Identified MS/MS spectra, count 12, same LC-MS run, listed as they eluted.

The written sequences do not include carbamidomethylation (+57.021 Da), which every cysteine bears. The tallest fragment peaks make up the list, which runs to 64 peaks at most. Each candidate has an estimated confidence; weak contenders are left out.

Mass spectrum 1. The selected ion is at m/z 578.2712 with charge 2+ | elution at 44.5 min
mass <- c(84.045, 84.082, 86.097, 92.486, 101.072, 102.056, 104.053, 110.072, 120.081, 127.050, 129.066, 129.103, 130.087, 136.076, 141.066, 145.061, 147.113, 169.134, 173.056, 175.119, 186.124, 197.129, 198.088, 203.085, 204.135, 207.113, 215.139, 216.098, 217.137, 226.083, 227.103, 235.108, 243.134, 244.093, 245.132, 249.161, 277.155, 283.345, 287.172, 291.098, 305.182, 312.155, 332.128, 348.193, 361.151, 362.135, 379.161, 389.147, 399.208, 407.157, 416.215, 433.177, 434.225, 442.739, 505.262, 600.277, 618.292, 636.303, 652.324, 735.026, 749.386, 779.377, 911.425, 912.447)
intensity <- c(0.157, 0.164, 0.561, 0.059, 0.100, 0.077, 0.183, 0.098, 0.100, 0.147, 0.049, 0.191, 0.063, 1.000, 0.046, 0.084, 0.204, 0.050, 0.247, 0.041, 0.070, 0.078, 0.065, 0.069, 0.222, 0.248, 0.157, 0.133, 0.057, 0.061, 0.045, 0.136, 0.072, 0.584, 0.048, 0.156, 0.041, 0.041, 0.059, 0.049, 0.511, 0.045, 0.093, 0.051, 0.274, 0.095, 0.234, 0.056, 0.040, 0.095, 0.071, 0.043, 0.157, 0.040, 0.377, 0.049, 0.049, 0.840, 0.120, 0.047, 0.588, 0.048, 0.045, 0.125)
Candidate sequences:
  GDAYIMAETGK [99%]
Mods: none
Error: +0.1 ppm
Intensity explained: 80%
From protein: Proliferation-associated 2G4, a (pa2g4a, A0A8C4EWI4)
Residues: 50-60
Order taken from the database: G1-D2
Explained peaks: 136.076 is imm Y; 636.303 is y6; 749.386 is y7; 244.093 is b3; 86.097 is imm L/I; 305.182 is y3; 505.262 is y5; 207.113 is int. AY-CO; 173.056 is b2; 379.161 is a4; 204.135 is y2; 147.113 is y1; 129.103 is y1-H2O; 104.053 is imm M; 84.082 is imm K-NH3; 434.225 is y4; 84.045 is imm E-H2O; 249.161 is int. YI-CO; 235.108 is int. AY; 216.098 is a3; 912.447 is y8; 407.157 is b4; 332.128 is int. MAE; 145.061 is a2; 102.056 is imm E; 416.215 is y4-H2O; 186.124 is y2-H2O; 203.085 is int. MA; 130.087 is y1-NH3; 226.083 is b3-H2O; 287.172 is y3-H2O; 217.137 is int. IM-CO; 389.147 is b4-H2O; 348.193 is int. AYI; 618.292 is y6-H2O; 245.132 is int. IM; 433.177 is int. MAET; 277.155 is int. YI

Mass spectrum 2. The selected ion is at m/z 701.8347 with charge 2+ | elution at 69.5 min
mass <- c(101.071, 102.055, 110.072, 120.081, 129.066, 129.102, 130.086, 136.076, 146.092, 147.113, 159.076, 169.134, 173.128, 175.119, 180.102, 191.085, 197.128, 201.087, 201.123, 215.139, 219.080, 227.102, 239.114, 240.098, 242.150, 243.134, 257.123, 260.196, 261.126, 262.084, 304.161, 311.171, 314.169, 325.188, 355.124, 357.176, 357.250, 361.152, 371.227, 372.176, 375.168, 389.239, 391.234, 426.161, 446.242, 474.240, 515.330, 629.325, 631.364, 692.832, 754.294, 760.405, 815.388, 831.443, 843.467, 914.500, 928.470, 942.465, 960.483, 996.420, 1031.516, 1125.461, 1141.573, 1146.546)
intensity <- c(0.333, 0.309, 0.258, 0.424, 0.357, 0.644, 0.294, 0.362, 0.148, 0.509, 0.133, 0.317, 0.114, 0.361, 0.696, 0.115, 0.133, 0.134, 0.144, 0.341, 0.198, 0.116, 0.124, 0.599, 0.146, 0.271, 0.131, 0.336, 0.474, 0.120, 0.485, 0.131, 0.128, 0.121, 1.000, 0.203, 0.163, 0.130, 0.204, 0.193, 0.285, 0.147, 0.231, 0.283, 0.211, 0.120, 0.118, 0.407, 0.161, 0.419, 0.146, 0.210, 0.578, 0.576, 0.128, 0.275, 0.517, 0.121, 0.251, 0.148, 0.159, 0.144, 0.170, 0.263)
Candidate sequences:
  QQDAEAELEELK [90%]
Mods: none
Error: -5.3 ppm
Intensity explained: 45%
From protein: Caldesmon 1b (cald1b, A0A8P4GRJ7)
Residues: 461-472
Order taken from the database: L8-E9
Explained peaks: 355.124 is b3-NH3; 129.102 is y1-H2O; 240.098 is b2-NH3; 831.443 is y7; 147.113 is y1; 692.832 is parent-H2O^2; 260.196 is y2; 101.071 is a1; 102.055 is imm E; 130.086 is y1-NH3; 426.161 is b4-NH3; 1146.546 is y10; 960.483 is y8; 760.405 is y6; 371.227 is y3-H2O; 372.176 is int. ELE; 631.364 is y5; 1031.516 is y9; 996.420 is b9-H2O; 389.239 is y3; 754.294 is b7-H2O; 1125.461 is b10-H2O; 257.123 is b2; 314.169 is int. AEL; 239.114 is b2-H2O; 942.465 is y8-H2O

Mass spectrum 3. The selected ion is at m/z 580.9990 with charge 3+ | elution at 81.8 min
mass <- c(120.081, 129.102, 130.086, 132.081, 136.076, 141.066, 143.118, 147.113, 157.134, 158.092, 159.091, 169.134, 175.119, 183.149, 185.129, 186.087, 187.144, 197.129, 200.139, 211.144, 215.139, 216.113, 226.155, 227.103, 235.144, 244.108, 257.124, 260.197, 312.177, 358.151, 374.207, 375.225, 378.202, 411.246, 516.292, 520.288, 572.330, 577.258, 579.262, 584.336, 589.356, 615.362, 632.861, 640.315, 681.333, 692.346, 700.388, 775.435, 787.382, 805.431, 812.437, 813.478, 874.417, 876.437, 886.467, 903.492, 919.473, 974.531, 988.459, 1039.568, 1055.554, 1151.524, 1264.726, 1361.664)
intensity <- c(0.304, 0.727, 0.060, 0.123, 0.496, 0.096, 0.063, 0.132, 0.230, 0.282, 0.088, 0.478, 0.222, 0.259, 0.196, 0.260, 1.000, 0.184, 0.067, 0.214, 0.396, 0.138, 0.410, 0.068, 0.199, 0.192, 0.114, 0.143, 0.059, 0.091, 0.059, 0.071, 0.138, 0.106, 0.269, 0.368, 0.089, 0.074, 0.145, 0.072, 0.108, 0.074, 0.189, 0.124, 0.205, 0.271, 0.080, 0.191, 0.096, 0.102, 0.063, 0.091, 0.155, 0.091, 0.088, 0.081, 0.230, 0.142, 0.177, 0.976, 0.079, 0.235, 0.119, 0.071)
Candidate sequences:
  TLYVPKPEIQHLFR [99%]
Mods: none
Error: +1.7 ppm
Intensity explained: 43%
From protein: Dolichyl-diphosphooligosaccharide--protein glycosyltransferase subunit 2 (rpn2, A0A8C4FDG4)
Residues: 525-538
Order taken from the database: T1-L2, P7-E8, H11-F13
Explained peaks: 187.144 is a2; 1039.568 is y8; 136.076 is imm Y; 226.155 is int. PK; 215.139 is b2; 520.288 is y8^2; 120.081 is imm F; 158.092 is y1-NH3; 175.119 is y1; 632.861 is y10^2; 197.129 is b2-H2O; 378.202 is b3; 1264.726 is y10; 813.478 is y6; 572.330 is y4; 700.388 is y5; 584.336 is y9^2; 227.103 is int. PE

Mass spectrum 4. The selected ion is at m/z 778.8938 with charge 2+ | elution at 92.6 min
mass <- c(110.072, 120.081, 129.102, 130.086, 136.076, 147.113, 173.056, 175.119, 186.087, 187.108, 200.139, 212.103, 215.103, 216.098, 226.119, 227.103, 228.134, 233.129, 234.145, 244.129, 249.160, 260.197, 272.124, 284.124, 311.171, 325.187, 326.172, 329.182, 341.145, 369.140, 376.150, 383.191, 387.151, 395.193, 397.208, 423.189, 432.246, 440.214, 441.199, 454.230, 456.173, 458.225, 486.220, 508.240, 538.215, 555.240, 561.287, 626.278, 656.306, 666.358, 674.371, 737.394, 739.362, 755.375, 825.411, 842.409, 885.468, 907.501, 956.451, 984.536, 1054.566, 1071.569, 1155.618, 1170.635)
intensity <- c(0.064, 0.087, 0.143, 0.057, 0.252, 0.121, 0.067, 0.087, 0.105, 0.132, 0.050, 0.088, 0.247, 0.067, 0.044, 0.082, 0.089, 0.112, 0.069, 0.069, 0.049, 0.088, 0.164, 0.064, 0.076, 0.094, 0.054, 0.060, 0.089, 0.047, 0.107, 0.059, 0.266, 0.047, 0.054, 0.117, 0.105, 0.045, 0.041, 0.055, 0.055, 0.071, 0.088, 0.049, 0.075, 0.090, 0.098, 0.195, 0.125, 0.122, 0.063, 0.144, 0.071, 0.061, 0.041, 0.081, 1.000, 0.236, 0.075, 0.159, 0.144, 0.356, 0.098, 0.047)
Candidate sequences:
  GDVDVSVPNIEGDIK [99%]
Mods: none
Error: +0.1 ppm
Intensity explained: 48%
From protein: PDZ domain-containing protein (A0A8P4KK15)
Order taken from the database: G1-D2, P8-N9, G12-D13
Explained peaks: 885.468 is y8; 1071.569 is y10; 387.151 is b4; 626.278 is int. PNIEGD; 272.124 is b3; 984.536 is y9; 129.102 is y1-H2O; 147.113 is y1; 432.246 is y4; 561.287 is y5; 325.187 is int. PNI; 555.240 is b6-H2O; 486.220 is b5; 260.197 is y2; 311.171 is int. VPN; 458.225 is a5; 244.129 is a3; 173.056 is b2; 674.371 is y6; 130.086 is y1-NH3; 454.230 is int. PNIE; 369.140 is b4-H2O; 1170.635 is y11

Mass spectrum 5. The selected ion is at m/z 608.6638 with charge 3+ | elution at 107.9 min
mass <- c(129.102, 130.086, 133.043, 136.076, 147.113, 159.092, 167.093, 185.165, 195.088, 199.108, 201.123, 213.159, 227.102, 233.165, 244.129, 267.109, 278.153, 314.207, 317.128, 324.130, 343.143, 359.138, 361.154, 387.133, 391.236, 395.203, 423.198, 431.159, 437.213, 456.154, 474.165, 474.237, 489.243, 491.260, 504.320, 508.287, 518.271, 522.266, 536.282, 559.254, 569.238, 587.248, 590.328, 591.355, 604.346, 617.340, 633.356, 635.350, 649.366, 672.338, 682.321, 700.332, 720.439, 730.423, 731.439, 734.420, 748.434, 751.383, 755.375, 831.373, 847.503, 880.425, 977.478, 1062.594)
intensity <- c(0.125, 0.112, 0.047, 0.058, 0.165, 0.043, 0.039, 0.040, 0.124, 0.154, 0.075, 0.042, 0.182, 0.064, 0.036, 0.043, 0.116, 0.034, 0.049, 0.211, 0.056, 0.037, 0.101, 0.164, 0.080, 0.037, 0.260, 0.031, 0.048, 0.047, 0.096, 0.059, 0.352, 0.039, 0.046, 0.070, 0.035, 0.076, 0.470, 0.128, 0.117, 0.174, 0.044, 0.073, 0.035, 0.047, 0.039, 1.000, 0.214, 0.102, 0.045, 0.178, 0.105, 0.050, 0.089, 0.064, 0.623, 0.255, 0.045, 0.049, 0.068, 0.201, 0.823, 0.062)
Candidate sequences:
  GHEVLVLVPECSLLMK [99%]
Mods: only the fixed ones
Error: +0.6 ppm
Intensity explained: 82%
From protein: UDP-glucuronosyltransferase (LOC127365858, A0A8C4HYC9)
Residues: 53-68
Order taken from the database: G1-H2
Explained peaks: 635.350 is b6; 977.478 is y8; 748.434 is b7; 536.282 is b5; 489.243 is y8^2; 423.198 is b4; 751.383 is y6; 324.130 is b3; 880.425 is y7; 227.102 is int. PE; 700.332 is int. PECSLL; 587.248 is int. PECSL; 147.113 is y1; 387.133 is int. PEC; 199.108 is int. PE-CO; 129.102 is y1-H2O; 195.088 is b2; 278.153 is y2; 130.086 is y1-NH3; 720.439 is a7; 361.154 is int. CSL; 474.165 is int. PECS; 391.236 is y3; 201.123 is int. SL; 591.355 is y5; 508.287 is a5; 847.503 is b8; 474.237 is int. CSLL; 343.143 is int. CSL-H2O; 730.423 is b7-H2O; 133.043 is imm C(cam); 617.340 is b6-H2O; 504.320 is y4; 267.109 is int. HE; 213.159 is int. VL; 185.165 is int. VL-CO; 167.093 is a2; 395.203 is a4; 518.271 is b5-H2O; 314.207 is int. SLL

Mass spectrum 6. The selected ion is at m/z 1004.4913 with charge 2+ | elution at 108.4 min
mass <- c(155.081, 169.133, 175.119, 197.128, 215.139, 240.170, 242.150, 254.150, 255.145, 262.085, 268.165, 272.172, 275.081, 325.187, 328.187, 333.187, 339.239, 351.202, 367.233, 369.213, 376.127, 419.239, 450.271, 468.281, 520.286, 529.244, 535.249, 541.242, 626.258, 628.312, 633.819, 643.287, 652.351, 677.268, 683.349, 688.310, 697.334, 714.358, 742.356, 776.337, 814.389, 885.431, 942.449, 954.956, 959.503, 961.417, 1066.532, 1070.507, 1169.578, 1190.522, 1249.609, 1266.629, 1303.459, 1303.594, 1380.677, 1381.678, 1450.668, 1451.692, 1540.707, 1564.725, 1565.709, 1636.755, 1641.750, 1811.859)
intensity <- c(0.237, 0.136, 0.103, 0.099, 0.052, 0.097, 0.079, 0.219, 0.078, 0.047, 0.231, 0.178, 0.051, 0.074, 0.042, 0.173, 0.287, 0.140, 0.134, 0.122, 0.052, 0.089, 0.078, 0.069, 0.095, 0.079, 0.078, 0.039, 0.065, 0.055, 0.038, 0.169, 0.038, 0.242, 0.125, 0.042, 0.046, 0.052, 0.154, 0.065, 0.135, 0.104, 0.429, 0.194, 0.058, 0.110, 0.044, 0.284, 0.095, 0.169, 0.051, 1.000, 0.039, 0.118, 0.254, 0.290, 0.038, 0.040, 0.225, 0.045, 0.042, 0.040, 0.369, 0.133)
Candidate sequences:
  VPGITCNPVQGAMYTFPR [99%]
Mods: only the fixed ones
Error: -1.3 ppm
Intensity explained: 78%
Order taken from the database: none
Explained peaks: 1266.629 is y11; 942.449 is y8; 1641.750 is y14; 1381.678 is y12 M+1; 339.239 is a4; 1070.507 is y9; 1380.677 is y12; 155.081 is int. PG; 268.165 is int. PGI; 1540.707 is y13; 254.150 is b3; 954.956 is y17^2; 272.172 is y2; 643.287 is int. PGITCN; 742.356 is b7; 169.133 is a2; 814.389 is y6; 367.233 is b4; 1811.859 is y16; 683.349 is y5; 369.213 is int. PGIT; 885.431 is y7; 175.119 is y1; 197.128 is b2; 520.286 is y4; 1169.578 is y10; 419.239 is y3; 529.244 is int. PGITC; 255.145 is y2-NH3; 450.271 is b5-H2O; 325.187 is int. PVQ; 468.281 is b5; 628.312 is b6; 376.127 is int. TCN; 714.358 is a7; 215.139 is int. IT; 1249.609 is y11-NH3; 275.081 is int. CN; 262.085 is int. TC; 1066.532 is b10; 633.819 is y11^2

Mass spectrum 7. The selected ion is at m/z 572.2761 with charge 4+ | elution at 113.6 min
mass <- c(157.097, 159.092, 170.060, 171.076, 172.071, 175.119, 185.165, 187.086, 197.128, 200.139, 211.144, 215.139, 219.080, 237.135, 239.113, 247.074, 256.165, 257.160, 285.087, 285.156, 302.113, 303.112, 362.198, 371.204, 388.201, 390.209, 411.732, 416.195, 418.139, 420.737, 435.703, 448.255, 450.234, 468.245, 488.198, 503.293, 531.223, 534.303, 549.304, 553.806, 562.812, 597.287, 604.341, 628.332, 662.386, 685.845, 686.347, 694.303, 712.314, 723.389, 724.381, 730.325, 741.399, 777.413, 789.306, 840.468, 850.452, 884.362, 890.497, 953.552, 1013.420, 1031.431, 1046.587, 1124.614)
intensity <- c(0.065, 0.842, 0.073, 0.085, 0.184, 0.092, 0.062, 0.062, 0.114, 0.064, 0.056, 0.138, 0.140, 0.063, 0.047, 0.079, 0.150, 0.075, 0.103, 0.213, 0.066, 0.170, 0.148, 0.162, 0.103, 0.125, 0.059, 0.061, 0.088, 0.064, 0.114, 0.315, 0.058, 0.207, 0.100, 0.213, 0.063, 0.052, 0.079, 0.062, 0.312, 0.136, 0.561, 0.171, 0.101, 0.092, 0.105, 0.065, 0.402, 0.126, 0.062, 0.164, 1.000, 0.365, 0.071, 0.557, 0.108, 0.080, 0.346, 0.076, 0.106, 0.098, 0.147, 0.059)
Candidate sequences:
  ELKDEDWDMGNIVHTLTNR [99%]
Mods: none
Error: +0.3 ppm
Intensity explained: 71%
From protein: 1,4-alpha-glucan branching enzyme (gbe1b, A0A8C4IFP1)
Residues: 436-454
Order taken from the database: E1-D6, T17-N18
Explained peaks: 741.399 is y6; 159.092 is imm W; 604.341 is y5; 840.468 is y7; 712.314 is b6-H2O; 562.812 is y10^2; 285.156 is int. GNI; 503.293 is y4; 468.245 is b4-H2O; 172.071 is int. GN; 628.332 is y11^2; 303.112 is int. MGN; 730.325 is b6; 371.204 is y6^2; 362.198 is y6-H2O^2; 219.080 is int. DM-CO; 215.139 is a2; 597.287 is b5-H2O; 723.389 is y6-H2O; 390.209 is y3; 1013.420 is b8-H2O; 686.347 is y12^2 M+1; 488.198 is int. KDED; 1031.431 is b8; 685.845 is y12^2; 175.119 is y1; 418.139 is int. DMGN; 247.074 is int. DM; 953.552 is y8; 302.113 is int. DW; 420.737 is y7^2; 237.135 is int. VH; 553.806 is y10-H2O^2; 416.195 is int. MGNI; 411.732 is y7-H2O^2; 1124.614 is y10; 534.303 is y9^2; 239.113 is int. HT

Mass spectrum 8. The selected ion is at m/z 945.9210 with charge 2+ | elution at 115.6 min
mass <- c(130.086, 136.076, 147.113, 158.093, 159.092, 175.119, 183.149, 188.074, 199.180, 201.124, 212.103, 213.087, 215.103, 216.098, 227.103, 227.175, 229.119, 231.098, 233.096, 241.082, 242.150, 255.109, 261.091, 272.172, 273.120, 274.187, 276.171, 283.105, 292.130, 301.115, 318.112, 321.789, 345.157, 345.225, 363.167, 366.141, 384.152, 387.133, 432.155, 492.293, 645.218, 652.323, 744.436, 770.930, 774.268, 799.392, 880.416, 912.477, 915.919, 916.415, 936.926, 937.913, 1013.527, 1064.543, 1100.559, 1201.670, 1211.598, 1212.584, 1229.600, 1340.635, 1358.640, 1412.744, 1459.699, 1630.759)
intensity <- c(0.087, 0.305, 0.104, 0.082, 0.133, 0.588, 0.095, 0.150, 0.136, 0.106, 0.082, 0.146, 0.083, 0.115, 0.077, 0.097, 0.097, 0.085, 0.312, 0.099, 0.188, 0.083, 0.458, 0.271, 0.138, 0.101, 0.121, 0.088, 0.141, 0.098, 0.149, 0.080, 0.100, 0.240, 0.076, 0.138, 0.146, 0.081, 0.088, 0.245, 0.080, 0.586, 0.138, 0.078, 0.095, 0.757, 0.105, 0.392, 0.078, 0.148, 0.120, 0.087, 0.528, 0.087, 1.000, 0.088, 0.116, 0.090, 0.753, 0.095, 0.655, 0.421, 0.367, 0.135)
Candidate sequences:
  MEGNTEESTLFCFAVR [99%]
Mods: only the fixed ones
Error: -0.7 ppm
Intensity explained: 68%
Order taken from the database: M1-E2
Explained peaks: 1100.559 is y9; 799.392 is y6; 1229.600 is y10; 1358.640 is y11; 175.119 is y1; 652.323 is y5; 1013.527 is y8; 261.091 is b2; 912.477 is y7; 1459.699 is y12; 233.096 is a2; 492.293 is y4; 345.225 is y3; 318.112 is b3; 213.087 is int. TE-H2O; 273.120 is int. GNT; 1630.759 is y14; 936.926 is parent-H2O^2; 1211.598 is y10-H2O; 216.098 is int. NT; 274.187 is y2; 301.115 is int. EGN; 774.268 is b7-NH3; 1340.635 is y11-H2O; 1212.584 is y10-NH3; 283.105 is int. EGN-H2O; 432.155 is b4; 231.098 is int. TE; 255.109 is int. GNT-H2O; 158.093 is y1-NH3; 645.218 is b6-NH3

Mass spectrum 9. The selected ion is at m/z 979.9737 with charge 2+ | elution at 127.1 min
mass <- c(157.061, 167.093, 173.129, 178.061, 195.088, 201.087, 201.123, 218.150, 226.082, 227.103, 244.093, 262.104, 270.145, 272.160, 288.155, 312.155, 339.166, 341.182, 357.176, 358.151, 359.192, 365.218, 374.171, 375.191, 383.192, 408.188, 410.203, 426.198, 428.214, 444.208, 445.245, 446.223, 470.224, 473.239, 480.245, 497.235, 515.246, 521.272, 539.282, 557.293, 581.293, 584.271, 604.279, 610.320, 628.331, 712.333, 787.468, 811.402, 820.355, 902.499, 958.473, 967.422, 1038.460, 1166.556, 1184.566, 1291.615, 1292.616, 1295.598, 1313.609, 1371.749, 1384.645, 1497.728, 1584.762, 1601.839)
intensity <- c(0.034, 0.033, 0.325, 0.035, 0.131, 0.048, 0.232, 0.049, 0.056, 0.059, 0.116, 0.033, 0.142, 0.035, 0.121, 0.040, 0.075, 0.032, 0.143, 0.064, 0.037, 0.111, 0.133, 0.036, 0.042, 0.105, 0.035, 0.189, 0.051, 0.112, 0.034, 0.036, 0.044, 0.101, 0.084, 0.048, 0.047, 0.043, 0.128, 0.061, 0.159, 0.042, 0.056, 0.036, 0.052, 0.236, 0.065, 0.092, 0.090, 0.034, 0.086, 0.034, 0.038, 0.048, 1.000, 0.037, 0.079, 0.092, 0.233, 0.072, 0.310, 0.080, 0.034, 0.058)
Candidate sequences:
  SISSSLAEPEFVMTDFAK [99%]
Mods: none
Error: -0.7 ppm
Intensity explained: 71%
Order taken from the database: S1-I2, P9-E10, A17-K18
Explained peaks: 1184.566 is y10; 173.129 is a2; 1384.645 is y12; 712.333 is y6; 1313.609 is y11; 201.123 is b2; 581.293 is y5; 357.176 is b4-H2O; 270.145 is b3-H2O; 374.171 is int. PEF; 288.155 is b3; 244.093 is int. SSS-H2O; 444.208 is b5-H2O; 365.218 is y3; 473.239 is int. PEFV; 1295.598 is y11-H2O; 811.402 is y7; 958.473 is y8; 480.245 is y4; 1497.728 is y13; 557.293 is b6-H2O; 227.103 is int. EP; 604.279 is int. PEFVM; 628.331 is b7-H2O; 218.150 is y2; 201.087 is int. AE; 1166.556 is y10-H2O; 584.271 is y10-NH3^2; 359.192 is int. SSLA; 375.191 is b4; 272.160 is int. SLA; 1584.762 is y14; 262.104 is int. SSS
Probable co-eluting peptide: GHYTEGAELVDSVLDVVR (2+, m/z 979.99): 195.088 is b2; 358.151 is b3; 787.468 is y7; 902.499 is y8; 1371.749 is y13; 1601.839 is y15

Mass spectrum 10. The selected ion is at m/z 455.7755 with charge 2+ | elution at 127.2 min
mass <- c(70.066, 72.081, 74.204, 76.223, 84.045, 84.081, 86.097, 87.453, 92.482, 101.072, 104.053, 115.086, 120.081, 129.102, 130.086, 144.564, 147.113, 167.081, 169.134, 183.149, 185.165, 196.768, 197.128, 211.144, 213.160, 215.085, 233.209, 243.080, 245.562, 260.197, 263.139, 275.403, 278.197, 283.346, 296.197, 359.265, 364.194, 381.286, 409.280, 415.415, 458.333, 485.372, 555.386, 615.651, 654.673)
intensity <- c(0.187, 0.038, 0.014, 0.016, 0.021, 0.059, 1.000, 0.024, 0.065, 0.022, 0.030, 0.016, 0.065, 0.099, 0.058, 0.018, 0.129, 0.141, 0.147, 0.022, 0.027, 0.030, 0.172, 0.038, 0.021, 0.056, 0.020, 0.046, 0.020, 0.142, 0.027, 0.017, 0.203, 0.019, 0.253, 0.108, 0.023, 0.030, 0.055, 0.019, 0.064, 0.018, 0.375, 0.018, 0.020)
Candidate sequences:
  [Gln->pyro-Glu]-QMLPVVLK [99%]
Mods: cyclisation to pyroglutamate on the N-terminus
Error: +0.8 ppm
Intensity explained: 84%
Order taken from the database: Q1-M2
Explained peaks: 86.097 is imm L/I; 555.386 is y5; 296.197 is int. PVV; 278.197 is y5^2; 70.066 is imm P; 197.128 is int. PV; 169.134 is int. PV-CO; 260.197 is y2; 147.113 is y1; 359.265 is y3; 129.102 is y1-H2O; 458.333 is y4; 84.081 is imm K-NH3; 130.086 is y1-NH3; 215.085 is a2; 409.280 is int. LPVV; 243.080 is b2; 211.144 is int. LP; 72.081 is imm V; 104.053 is imm M; 185.165 is int. VL-CO; 183.149 is int. LP-CO; 101.072 is imm Q; 213.160 is int. VL; 84.045 is a1

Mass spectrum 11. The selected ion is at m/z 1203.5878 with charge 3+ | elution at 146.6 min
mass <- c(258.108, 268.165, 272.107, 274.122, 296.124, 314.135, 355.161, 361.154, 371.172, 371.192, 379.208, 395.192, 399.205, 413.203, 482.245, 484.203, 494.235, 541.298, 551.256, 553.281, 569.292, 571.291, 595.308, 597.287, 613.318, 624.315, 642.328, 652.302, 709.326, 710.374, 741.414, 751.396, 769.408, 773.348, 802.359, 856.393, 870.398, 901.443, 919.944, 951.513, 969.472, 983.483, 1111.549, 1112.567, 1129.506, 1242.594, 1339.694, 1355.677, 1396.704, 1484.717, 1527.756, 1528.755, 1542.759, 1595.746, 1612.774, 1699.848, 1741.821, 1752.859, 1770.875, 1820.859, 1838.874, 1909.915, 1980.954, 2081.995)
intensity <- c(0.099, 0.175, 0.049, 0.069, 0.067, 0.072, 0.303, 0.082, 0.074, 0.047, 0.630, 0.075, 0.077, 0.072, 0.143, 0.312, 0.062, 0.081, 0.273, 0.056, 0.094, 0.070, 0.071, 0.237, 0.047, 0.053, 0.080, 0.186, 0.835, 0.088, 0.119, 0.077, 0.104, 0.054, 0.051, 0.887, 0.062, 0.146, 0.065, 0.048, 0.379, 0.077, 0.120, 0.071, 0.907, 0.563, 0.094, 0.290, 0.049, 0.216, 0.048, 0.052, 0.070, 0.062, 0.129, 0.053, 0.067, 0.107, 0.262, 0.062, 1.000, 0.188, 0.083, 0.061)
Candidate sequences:
  EVKPESVSLCPLGMTAAPEQELLCIFGTGDFGR [99%]
Mods: only the fixed ones
Error: +1.5 ppm
Intensity explained: 89%
From protein: STEAP family member 4 (LOC127366687, A0A8C4EMN5)
Residues: 4-36
Order taken from the database: E1-V7, S8-L12, F31-R33
Explained peaks: 1838.874 is y16; 1129.506 is y10; 856.393 is y8; 709.326 is y7; 379.208 is y3; 1242.594 is y11; 969.472 is y9; 484.203 is int. PEQE; 355.161 is int. PEQ; 1355.677 is y12; 551.256 is y5; 1770.875 is b17; 597.287 is int. PEQEL; 1484.717 is y13; 1909.915 is y17; 652.302 is y6; 268.165 is int. PLG; 1612.774 is y14; 1111.549 is b10-H2O; 741.414 is a7; 1752.859 is b17-H2O; 769.408 is b7; 258.108 is int. EQ; 1339.694 is b12; 710.374 is int. PEQELL; 1980.954 is y18; 361.154 is int. SLC; 399.205 is int. PLGM; 751.396 is b7-H2O; 371.172 is int. LCP; 413.203 is int. PESV; 314.135 is int. PES; 571.291 is int. PLGMTA; 274.122 is int. LC; 296.124 is int. PES-H2O; 1741.821 is y15; 919.944 is y16^2; 494.235 is y4; 1595.746 is y14-NH3; 1820.859 is y16-H2O; 2081.995 is y19; 1699.848 is b16; 1528.755 is b14 M+1; 1396.704 is b13; 951.513 is b9-H2O; 1527.756 is b14; 613.318 is int. PESVSL; 371.192 is int. QEL

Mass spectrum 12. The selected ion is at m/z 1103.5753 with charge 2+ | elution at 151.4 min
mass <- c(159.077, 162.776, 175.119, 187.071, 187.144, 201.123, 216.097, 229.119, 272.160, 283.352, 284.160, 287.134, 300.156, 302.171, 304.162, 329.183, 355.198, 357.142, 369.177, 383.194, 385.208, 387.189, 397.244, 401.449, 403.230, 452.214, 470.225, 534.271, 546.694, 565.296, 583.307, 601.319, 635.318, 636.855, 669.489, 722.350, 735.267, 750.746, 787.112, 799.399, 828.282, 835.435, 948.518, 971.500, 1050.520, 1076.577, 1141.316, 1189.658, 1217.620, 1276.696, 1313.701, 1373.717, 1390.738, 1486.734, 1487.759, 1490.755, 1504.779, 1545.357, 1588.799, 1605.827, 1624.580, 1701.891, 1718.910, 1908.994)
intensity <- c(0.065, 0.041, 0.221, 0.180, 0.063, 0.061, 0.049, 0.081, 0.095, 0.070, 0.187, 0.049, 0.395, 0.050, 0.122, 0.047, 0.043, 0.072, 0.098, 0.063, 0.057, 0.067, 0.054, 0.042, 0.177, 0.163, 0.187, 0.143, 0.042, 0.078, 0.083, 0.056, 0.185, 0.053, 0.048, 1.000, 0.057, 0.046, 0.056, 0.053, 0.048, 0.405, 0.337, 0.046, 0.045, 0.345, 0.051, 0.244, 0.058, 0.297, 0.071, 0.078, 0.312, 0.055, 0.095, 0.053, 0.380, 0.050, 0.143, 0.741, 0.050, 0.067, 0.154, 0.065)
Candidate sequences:
  DAISTLTNNSLQLISTMVER [99%]
Mods: none
Error: +2.2 ppm
Intensity explained: 81%
From protein: Argininosuccinate lyase (ASL, A0A162BR53)
Residues: 128-147
Order taken from the database: D1-A2
Explained peaks: 722.350 is y6; 1605.827 is y14; 835.435 is y7; 300.156 is b3; 1504.779 is y13; 1076.577 is y9; 948.518 is y8; 1390.738 is y12; 1276.696 is y11; 1189.658 is y10; 175.119 is y1; 284.160 is int. IST-H2O; 470.225 is b5-H2O; 635.318 is y5; 187.071 is b2; 403.230 is y3; 1718.910 is y15; 1588.799 is y14-NH3; 534.271 is y4; 304.162 is y2; 369.177 is b4-H2O; 272.160 is a3; 1487.759 is y13-NH3; 583.307 is b6-H2O; 229.119 is int. VE; 1373.717 is y12-NH3; 387.189 is b4; 1701.891 is y15-NH3; 159.077 is a2; 201.123 is int. IS; 601.319 is b6; 302.171 is int. IST; 216.097 is int. TN; 287.134 is y2-NH3; 329.183 is int. LTN

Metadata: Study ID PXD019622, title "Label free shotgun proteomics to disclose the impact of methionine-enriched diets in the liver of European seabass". Sampled organism(s): Dicentrarchus labrax. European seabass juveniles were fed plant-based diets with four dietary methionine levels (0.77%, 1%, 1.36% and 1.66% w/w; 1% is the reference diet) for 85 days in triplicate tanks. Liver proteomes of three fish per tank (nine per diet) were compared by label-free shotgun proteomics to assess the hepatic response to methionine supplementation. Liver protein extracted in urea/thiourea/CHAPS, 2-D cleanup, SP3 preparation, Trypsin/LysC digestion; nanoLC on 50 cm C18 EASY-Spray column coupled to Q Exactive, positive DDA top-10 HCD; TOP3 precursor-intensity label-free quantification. Sample conditions: material: liver; time: 85 days of feeding. Digest: trypsin. Instrument for these spectra: Q Exactive.